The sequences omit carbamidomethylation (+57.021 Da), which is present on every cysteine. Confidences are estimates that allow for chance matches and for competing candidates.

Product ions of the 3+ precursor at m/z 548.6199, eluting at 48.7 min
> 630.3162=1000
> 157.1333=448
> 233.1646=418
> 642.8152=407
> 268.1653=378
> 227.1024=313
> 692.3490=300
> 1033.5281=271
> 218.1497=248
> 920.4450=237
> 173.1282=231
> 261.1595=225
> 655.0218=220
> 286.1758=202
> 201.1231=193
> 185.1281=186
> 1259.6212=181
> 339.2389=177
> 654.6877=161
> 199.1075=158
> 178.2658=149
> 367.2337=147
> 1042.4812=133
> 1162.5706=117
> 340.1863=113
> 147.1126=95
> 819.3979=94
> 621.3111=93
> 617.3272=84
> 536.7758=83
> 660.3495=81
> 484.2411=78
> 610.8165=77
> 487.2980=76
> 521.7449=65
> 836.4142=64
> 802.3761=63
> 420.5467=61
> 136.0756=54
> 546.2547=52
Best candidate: FLVPDHVNM(ox)SELVK
Chance of being right: 90%
Alternative assignments: -
PTMs: oxidation on M9
Molecular formula: C74H118N18O22S
Theoretical neutral mass: 1642.8389 Da
Cleavages seen: 5 of 13
Source protein: Microtubule associated protein 1 light chain 3 alpha (MAP1LC3A, A0A096NUS7)
Neutral mass: 1642.838 Da
Order taken from the database: F1-L2, P4-D5, H6-V7, N8-V13
What each peak is:
> 630.3162=1000 "?"
> 157.1333=448 "?"
> 233.1646=418 "a2"
> 642.8152=407 "y11++"
> 268.1653=378 "?"
> 227.1024=313 "?"
> 692.3490=300 "y12++"
> 1033.5281=271 "?"
> 218.1497=248 "?"
> 920.4450=237 "?"
> 173.1282=231 "?"
> 261.1595=225 "b2"
> 655.0218=220 "?"
> 286.1758=202 "?"
> 201.1231=193 "?"
> 185.1281=186 "?"
> 1259.6212=181 "?"
> 339.2389=177 "?"
> 654.6877=161 "?"
> 199.1075=158 "?"
> 178.2658=149 "?"
> 367.2337=147 "?"
> 1042.4812=133 "?"
> 1162.5706=117 "?"
> 340.1863=113 "?"
> 147.1126=95 "y1"
> 819.3979=94 "y7-NH3"
> 621.3111=93 "?"
> 617.3272=84 "?"
> 536.7758=83 "y9++"
> 660.3495=81 "y12-CH4SO++"
> 484.2411=78 "?"
> 610.8165=77 "y11-CH4SO++"
> 487.2980=76 "?"
> 521.7449=65 "?"
> 836.4142=64 "y7"
> 802.3761=63 "?"
> 420.5467=61 "?"
> 136.0756=54 "?"
> 546.2547=52 "?"

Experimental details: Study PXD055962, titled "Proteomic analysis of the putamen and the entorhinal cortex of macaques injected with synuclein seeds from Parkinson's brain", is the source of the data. The protease here was trypsin. Acquisition: HCD on Orbitrap Fusion Lumos.